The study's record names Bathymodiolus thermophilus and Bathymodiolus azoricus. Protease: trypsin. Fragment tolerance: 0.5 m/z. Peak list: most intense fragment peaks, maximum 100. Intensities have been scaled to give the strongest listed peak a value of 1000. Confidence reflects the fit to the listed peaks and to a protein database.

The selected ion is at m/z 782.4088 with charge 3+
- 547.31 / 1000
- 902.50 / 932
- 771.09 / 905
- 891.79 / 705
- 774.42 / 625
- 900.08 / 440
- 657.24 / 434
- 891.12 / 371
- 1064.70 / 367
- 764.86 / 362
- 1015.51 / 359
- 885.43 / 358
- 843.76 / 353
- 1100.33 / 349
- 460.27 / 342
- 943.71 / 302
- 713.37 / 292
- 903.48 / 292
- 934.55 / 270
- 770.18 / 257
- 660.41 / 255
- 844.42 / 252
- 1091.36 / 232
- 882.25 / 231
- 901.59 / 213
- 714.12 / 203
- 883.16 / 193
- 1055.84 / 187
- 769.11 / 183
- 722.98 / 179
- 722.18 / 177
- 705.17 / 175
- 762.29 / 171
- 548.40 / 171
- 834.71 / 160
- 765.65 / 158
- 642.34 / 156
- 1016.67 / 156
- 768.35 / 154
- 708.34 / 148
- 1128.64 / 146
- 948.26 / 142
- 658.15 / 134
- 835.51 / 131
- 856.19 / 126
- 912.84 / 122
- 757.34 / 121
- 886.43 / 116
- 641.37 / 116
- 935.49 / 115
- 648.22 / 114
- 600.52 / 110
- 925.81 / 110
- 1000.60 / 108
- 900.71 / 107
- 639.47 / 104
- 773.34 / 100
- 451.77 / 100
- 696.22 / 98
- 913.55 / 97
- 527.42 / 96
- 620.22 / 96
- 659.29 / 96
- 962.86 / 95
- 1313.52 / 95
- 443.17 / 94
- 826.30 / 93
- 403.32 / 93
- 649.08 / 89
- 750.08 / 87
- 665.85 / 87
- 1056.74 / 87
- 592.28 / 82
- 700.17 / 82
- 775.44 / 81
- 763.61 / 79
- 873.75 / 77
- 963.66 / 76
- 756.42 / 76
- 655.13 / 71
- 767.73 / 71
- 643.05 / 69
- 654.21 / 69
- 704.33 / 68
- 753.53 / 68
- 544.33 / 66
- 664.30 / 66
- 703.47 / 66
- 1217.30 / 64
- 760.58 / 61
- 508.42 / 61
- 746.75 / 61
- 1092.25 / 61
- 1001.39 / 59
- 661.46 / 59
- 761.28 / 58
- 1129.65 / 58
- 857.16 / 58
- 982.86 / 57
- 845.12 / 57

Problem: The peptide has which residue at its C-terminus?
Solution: Lysine (K).

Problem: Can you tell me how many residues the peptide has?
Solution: Its length is 23 residues.

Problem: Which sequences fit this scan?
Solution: QKTSVDQGSGTQLIQNISGGQAK - firm, 99%

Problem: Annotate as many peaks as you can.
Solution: 403.32: y4; 460.27: y5; 547.31: y6; 660.41: y7; 774.42: y8; 902.50: y9; 451.77: y9²⁺; 1015.51: y10; 508.42: y10²⁺; 1128.64: y11; 901.59: y18²⁺; 544.33: b5; 844.42: b8; 665.85: b13²⁺; 900.08: b17²⁺; 943.71: b18²⁺; 1000.60: b20²⁺; 1064.70: b21²⁺; 1100.33: b22²⁺; 756.42: y8-H2O; 885.43: y9-NH3; 641.37: b6-H2O; 891.12: b17-H2O²⁺; 642.34: b6-NH3 or y7-H2O; 843.76: b16²⁺ or y17²⁺; 548.40: y6 iso1; 661.46: y7 iso1; 775.44: y8 iso1; 886.43: y9-NH3 iso1; 903.48: y9 iso1; 1016.67: y10 iso1; 1129.65: y11 iso1

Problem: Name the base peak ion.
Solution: m/z 547.31 corresponds to y6, i.e. the last 6 residues (SGGQAK), charge 1+.

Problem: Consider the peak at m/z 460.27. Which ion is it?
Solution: The identity of the m/z 460.27 peak is y5: the last 5 residues (GGQAK), charge 1+.

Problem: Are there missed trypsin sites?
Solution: Uncut after K2; total 1.

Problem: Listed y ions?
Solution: y4, y5, y6, y7, y8, y9, y10, y11 and y18.